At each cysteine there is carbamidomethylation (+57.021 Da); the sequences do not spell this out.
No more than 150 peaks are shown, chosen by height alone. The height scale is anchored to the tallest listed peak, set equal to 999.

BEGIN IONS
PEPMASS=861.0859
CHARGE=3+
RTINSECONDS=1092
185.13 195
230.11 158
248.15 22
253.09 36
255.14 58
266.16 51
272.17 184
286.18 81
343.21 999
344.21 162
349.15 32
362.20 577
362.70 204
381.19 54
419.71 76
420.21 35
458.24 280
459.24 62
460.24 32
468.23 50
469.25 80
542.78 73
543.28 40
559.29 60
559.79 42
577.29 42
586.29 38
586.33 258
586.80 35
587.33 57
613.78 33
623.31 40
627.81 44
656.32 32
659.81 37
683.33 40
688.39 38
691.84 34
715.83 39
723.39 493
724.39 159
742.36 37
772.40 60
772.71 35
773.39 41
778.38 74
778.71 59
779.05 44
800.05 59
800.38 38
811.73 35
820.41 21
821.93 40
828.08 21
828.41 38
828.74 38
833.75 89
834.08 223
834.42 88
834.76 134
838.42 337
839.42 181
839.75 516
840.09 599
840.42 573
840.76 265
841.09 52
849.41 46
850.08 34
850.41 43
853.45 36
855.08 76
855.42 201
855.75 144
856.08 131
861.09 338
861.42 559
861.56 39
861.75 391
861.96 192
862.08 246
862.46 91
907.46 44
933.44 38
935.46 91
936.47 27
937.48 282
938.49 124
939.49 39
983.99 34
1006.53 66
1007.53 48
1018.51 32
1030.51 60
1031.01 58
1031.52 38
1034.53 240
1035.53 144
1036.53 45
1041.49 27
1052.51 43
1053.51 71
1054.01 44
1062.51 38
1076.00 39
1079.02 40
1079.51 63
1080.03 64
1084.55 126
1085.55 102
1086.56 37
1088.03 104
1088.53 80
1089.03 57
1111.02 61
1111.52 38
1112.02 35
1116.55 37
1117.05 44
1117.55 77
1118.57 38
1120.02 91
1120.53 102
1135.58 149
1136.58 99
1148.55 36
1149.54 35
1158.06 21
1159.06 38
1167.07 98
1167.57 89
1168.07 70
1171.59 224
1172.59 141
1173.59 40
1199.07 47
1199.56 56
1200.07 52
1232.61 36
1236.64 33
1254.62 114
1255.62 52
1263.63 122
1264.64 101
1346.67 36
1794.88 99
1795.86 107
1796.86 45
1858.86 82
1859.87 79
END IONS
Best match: ALTQSDRYVTQM[+15.9949]SFVDHKDAPR
P(correct): 99%
Modifications: oxidation on M12; Bond coverage: 16 of 21; Protein's organism: Aliivibrio salmonicida; Neutral mass: 2580.236 Da; Order not fixed by the main ion series: A1-L2, Q4-R7, P21-R22
Peak identities: b2 (185.13), internal-TQ (230.11), internal-DH (253.09), y2-NH3 (255.14), internal-HK (266.16), y2 (272.17), b3 (286.18), y3 (343.21), y3 iso1 (344.21), y6 2+ (362.20), y6 2+ iso1 (362.70), internal-DHK (381.19), y7 2+ (419.71), y7 2+ iso1 (420.21), y4 (458.24), y4 iso1 (459.24), y4 iso2 (460.24), b8 2+ (468.23), y8 2+ (469.25), y9 2+ (542.78), y9 2+ iso1 (543.28), b10-H2O 2+ (559.29), b10-H2O 2+ iso1 (559.79), y10-H2O 2+ (577.29), y10 2+ (586.29), y5 (586.33), y10 2+ iso1 (586.80), y5 iso1 (587.33), b11-H2O 2+ (623.31), y11-CH4SO 2+ (627.81), y11 2+ (659.81), y6 (723.39), y6 iso1 (724.39), b7 (772.40), b7 iso1 (773.39), y7-H2O (820.41), y7 (838.42), y7 iso1 (839.42), precursor-CH4SO 3+ (839.75), precursor-CH4SO 3+ iso1 (840.09), precursor-CH4SO 3+ iso2 (840.42), precursor-CH4SO 3+ iso3 (840.76), precursor-H2O 3+ (855.08), precursor-NH3 3+ (855.42), precursor-NH3 3+ iso1 (855.75), precursor-NH3 3+ iso2 (856.08), precursor 3+ (861.09), precursor 3+ iso1 (861.42), precursor 3+ iso2 (861.75), precursor 3+ iso3 (862.08), a8 (907.46), b8 (935.46), y8 (937.48), y8 iso1 (938.49), y8 iso2 (939.49), a9 (1006.53), a9 iso1 (1007.53), b9 (1034.53), b9 iso1 (1035.53), b9 iso2 (1036.53), b18-H2O 2+ (1053.51), b18-H2O 2+ iso1 (1054.01), b18 2+ (1062.51), y18-NH3 2+ (1076.00), y9 (1084.55), y9 iso1 (1085.55), y9 iso2 (1086.56), b19-H2O 2+ (1111.02), b19-H2O 2+ iso1 (1111.52), b19-H2O 2+ iso2 (1112.02), y19-CH4SO 2+ (1116.55), y19-CH4SO 2+ iso1 (1117.05), b10-H2O (1117.55), b10-H2O iso1 (1118.57), b19 2+ (1120.02), b19 2+ iso1 (1120.53), b10 (1135.58), b10 iso1 (1136.58), y19 2+ (1148.55), y20-CH4SO 2+ (1167.07), y20-CH4SO 2+ iso1 (1167.57), y20-CH4SO 2+ iso2 (1168.07), y10 (1171.59), y10 iso1 (1172.59), y10 iso2 (1173.59), y20 2+ (1199.07), y20 2+ iso1 (1199.56), y20 2+ iso2 (1200.07), y11-CH4SO (1254.62), y11-CH4SO iso1 (1255.62), b11 (1263.63), b11 iso1 (1264.64), b12-CH4SO (1346.67), b16 (1858.86), b16 iso1 (1859.87)

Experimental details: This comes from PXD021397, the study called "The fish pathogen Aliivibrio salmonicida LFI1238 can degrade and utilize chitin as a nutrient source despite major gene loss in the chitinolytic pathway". The sample was obtained from Aliivibrio salmonicida LFI1238. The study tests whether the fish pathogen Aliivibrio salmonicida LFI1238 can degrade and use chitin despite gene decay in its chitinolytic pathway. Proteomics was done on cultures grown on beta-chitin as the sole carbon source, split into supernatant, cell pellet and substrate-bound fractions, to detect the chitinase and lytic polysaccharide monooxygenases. Proteins were subjected to digestion with trypsin. Precursors were fragmented using HCD; instrument: Q Exactive.